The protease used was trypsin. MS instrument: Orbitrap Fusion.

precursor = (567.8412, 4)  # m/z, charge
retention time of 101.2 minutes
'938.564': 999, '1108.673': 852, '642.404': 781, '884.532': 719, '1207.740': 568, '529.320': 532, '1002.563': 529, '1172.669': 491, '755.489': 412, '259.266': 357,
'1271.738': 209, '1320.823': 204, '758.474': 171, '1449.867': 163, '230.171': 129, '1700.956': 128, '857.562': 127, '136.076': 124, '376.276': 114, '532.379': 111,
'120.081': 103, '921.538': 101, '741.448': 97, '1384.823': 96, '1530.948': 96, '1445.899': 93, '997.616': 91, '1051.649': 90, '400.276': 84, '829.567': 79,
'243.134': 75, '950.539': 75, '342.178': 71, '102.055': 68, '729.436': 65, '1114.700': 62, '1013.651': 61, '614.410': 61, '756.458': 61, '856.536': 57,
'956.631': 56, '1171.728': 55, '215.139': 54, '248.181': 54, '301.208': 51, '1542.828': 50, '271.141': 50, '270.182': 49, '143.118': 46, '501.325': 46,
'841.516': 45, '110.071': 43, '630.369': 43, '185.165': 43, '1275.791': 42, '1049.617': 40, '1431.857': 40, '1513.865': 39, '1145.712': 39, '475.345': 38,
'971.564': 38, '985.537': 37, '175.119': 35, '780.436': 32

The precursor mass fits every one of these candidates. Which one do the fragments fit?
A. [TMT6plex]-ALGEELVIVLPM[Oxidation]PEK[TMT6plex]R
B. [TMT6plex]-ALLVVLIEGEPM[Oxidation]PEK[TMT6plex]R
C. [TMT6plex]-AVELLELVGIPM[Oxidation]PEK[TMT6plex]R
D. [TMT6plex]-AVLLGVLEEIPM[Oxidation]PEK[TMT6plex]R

Best fit: C
Matched ions (b and y): 5 for A, 5 for B, 15 for C and 6 for D.

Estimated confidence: firm
Fragment matches: 102.06: E immonium, 175.12: y1, 215.14: EL-28 internal, 230.17: tag ion, 243.13: EL internal, 270.18: LVG internal, 301.21: b1, 400.28: b2, 501.33: a3, 529.32: b3, 532.38: y2, 614.41: a4, 642.40: b4, 741.45: y4-17, 755.49: b5, 758.47: y4, 841.52: y5-64, 856.54: a6, 884.53: b6, 938.56: y6-64, 985.54: y6-17, 997.62: b7, 1002.56: y6, 1051.65: y7-64, 1108.67: y8-64, 1172.67: y8, 1207.74: y9-64, 1271.74: y9, 1320.82: y10-64, 1384.82: y10, 1449.87: y11-64, 1513.87: y11